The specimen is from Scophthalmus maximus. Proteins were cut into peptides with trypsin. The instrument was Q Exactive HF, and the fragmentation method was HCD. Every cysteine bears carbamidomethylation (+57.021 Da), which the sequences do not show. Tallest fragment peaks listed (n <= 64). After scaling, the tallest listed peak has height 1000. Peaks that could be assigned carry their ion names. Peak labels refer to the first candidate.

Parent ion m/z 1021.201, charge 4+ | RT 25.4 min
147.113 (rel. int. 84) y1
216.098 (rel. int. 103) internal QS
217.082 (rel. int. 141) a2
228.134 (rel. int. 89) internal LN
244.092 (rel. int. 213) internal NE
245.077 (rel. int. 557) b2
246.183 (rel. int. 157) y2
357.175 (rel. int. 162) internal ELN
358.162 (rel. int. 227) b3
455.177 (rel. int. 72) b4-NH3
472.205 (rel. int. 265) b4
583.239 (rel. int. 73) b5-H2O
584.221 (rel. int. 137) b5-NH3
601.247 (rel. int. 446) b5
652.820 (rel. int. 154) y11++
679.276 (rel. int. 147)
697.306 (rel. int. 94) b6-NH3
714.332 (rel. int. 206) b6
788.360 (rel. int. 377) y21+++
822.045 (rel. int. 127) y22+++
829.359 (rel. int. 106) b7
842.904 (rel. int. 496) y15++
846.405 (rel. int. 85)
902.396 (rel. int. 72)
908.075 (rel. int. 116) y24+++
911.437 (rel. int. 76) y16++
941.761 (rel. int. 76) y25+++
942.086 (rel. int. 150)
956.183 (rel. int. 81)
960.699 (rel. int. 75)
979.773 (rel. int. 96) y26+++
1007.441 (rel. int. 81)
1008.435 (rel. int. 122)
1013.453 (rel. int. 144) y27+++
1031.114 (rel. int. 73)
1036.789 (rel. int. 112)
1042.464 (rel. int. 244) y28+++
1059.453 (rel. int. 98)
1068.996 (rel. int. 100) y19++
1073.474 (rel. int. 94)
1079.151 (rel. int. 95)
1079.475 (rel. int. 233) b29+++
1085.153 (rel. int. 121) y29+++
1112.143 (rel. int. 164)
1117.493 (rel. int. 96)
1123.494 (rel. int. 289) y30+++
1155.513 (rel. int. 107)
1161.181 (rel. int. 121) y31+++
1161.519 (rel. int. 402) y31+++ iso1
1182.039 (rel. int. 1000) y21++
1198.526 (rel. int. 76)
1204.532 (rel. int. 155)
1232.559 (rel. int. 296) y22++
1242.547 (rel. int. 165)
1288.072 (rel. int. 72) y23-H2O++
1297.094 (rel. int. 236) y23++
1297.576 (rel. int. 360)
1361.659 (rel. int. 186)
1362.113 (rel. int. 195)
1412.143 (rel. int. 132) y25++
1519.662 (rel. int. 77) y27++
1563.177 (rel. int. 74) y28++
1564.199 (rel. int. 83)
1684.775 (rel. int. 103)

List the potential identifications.
  DELNELDQSTNTEETPEGEEHPPADSENKENEVEVK (99%)

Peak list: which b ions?
b2, b3, b4, b5, b6, b7 and b29.

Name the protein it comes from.
Putative plasminogen activator inhibitor 1 RNA-binding protein-like (serbp1a, A0A2U9C4H6), residues 218 to 253; the same sequence is also encoded elsewhere (other genes: 2).

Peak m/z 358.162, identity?
m/z 358.162 corresponds to b3, i.e. the first 3 residues (DEL), charge 1+.